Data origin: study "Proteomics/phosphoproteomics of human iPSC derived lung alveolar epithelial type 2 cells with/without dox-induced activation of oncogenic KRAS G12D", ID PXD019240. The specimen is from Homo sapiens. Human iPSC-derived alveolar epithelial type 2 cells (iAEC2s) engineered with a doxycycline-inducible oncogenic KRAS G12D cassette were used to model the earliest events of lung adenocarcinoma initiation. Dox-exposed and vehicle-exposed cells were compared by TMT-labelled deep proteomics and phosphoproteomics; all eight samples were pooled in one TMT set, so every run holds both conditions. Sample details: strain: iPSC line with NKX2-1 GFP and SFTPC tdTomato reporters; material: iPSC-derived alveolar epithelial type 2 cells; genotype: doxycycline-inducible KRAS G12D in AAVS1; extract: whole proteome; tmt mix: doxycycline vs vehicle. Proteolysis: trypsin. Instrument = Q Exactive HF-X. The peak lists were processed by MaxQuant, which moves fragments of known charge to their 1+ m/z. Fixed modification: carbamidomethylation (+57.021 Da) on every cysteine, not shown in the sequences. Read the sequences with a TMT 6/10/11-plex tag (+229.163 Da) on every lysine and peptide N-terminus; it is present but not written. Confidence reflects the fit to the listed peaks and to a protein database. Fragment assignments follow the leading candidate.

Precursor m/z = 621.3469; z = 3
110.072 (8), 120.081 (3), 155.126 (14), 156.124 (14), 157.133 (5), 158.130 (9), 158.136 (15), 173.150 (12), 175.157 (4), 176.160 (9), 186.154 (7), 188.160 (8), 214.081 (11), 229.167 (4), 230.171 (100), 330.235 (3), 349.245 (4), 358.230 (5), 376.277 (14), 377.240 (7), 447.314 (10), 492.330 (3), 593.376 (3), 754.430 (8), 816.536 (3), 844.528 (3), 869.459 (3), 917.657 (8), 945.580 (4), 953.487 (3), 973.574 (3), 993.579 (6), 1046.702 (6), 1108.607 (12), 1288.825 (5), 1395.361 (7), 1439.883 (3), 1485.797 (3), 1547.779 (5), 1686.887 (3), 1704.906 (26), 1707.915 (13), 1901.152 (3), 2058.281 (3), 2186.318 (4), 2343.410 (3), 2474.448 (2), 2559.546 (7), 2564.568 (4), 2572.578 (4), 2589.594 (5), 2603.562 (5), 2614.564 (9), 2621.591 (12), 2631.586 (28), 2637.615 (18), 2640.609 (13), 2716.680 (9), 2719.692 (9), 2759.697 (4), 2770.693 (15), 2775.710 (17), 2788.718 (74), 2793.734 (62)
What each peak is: [(376.277, "y_1 +K"), (754.430, "y_5"), (869.459, "y_6 +D"), (1485.797, "y_10"), (377.240, "b_1 +F"), (993.579, "b_5"), (1108.607, "b_6 +D"), (349.245, "a_1"), (120.081, "F immonium"), (230.171, "cleaved tag")]
Suggested sequence: FSGKDDGSSFK, probable, 90%
Modifications: only the fixed ones | Monoisotopic mass: 1861.0190 Da | Precursor error: -0.1 ppm | Explained intensity: 23% | Bond coverage: 4 of 10 | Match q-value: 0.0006 | Protein match: Replication factor C subunit 1 (RFC1, P35251) | Protein positions: 635-645 | Neutral mass: 1861.019 Da | Residues the ladder does not order: S2-D5, G7-F10